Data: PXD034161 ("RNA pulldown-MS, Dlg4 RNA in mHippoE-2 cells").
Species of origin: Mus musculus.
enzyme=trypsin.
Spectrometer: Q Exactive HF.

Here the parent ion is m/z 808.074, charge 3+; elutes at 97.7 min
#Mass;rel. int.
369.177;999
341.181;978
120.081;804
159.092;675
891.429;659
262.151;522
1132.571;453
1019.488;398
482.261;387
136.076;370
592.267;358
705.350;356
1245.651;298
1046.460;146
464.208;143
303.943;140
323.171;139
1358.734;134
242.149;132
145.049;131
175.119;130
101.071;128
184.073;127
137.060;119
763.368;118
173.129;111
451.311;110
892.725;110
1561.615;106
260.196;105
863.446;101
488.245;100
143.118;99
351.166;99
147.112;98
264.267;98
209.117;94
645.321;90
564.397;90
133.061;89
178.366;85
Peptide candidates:
  [Gln->pyro-Glu]-QGSILYC[Carbamidomethyl]TTGIILQWLQSDSR (99%)
Formula: C107H168N28O34S
Monoisotopic mass: 2421.1998 Da
Intensity explained: 71%
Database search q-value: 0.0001
Taxon: Mus musculus
Neutral mass: 2421.200 Da
Annotated peaks:
imm. Q 101.07
imm. Y 136.08
imm. W 159.09
y1 175.12
internal LQ 242.15
y2 262.15
a4 341.18
b4-H2O 351.17
b4 369.18
y4 464.21
b5 482.26
y5 592.27
b6 645.32
y6 705.35
y7 891.43
y8 1019.49
b10-H2O 1046.46
y9 1132.57
y10 1245.65
y11 1358.73